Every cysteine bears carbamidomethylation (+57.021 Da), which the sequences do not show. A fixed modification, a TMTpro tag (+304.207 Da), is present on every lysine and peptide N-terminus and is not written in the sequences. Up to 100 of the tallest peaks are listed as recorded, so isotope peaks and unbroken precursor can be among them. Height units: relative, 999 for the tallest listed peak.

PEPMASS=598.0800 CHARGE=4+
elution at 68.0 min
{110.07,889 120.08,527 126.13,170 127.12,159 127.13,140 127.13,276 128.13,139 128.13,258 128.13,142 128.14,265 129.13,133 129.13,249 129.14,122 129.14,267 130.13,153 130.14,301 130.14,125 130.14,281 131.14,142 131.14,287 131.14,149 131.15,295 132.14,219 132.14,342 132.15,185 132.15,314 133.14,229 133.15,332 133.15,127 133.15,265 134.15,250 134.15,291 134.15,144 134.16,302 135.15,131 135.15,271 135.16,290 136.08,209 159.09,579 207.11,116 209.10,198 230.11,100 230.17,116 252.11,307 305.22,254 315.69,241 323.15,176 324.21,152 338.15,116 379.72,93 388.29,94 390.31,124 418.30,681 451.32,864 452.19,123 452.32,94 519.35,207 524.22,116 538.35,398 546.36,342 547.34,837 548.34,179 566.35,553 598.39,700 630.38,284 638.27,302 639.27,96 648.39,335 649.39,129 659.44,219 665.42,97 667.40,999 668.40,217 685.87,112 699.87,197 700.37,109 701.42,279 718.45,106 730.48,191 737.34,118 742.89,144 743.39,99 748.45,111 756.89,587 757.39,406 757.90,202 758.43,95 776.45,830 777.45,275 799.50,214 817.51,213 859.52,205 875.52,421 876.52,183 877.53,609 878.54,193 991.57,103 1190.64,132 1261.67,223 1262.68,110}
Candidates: {"LETQVWEAHNPLTDK": "99%"}
Formula: C95[13C]14H171N23[15N]4O32; Monoisotopic mass: 2388.2935 Da; Cleavages seen: 12 of 14; Protein match: Metastasis-associated protein MTA1 (MTA1, Q13330); Position in protein: 194-208; Protein's organism: Homo sapiens; Measured neutral mass: 2388.291 Da; Order taken from the database: W6-E7, P11-L12
Labelled peaks: 110.07 is imm. H, 126.13 is reporter, 127.12 is reporter, 127.13 is reporter, 127.13 is reporter, 128.13 is reporter, 128.13 is reporter, 128.13 is reporter, 128.14 is reporter, 129.13 is reporter, 129.13 is reporter, 129.14 is reporter, 129.14 is reporter, 130.13 is reporter, 130.14 is reporter, 130.14 is reporter, 130.14 is reporter, 131.14 is reporter, 131.14 is reporter, 131.14 is reporter, 131.15 is reporter, 132.14 is reporter, 132.14 is reporter, 132.15 is reporter, 132.15 is reporter, 133.14 is reporter, 133.15 is reporter, 133.15 is reporter, 133.15 is reporter, 134.15 is reporter, 134.15 is reporter, 134.15 is reporter, 134.16 is reporter, 135.15 is reporter, 135.15 is reporter, 135.16 is reporter, 159.09 is imm. W, 209.10 is int. AH, 230.11 is int. TQ, 252.11 is int. HN, 305.22 is intact tag, 323.15 is int. AHN, 338.15 is int. EAH, 390.31 is a1+, 418.30 is b1+, 451.32 is y1+, 452.19 is int. EAHN, 452.32 is y1+ isotope, 519.35 is a2+, 524.22 is int. WEAH, 547.34 is b2+, 548.34 is b2+ isotope, 566.35 is y2+, 630.38 is b3-H2O+, 648.39 is b3+, 649.39 is b3+ isotope, 667.40 is y3+, 668.40 is y3+ isotope, 699.87 is b9++, 700.37 is b9++ isotope, 748.45 is a4+, 756.89 is b10++, 757.39 is b10++ isotope, 757.90 is b10++ 2nd isotope, 758.43 is b4-H2O+, 776.45 is b4+, 777.45 is b4+ isotope, 859.52 is y5-H2O+, 875.52 is b5+, 876.52 is b5+ isotope, 877.53 is y5+, 878.54 is y5+ isotope, 991.57 is y6+, 1190.64 is b7+, 1261.67 is b8+, 1262.68 is b8+ isotope

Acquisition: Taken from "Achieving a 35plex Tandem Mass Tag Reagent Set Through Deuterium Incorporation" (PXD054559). In terms of species, the sample is from Homo sapiens. For digestion, trypsin was used. MS/MS fragmentation: HCD.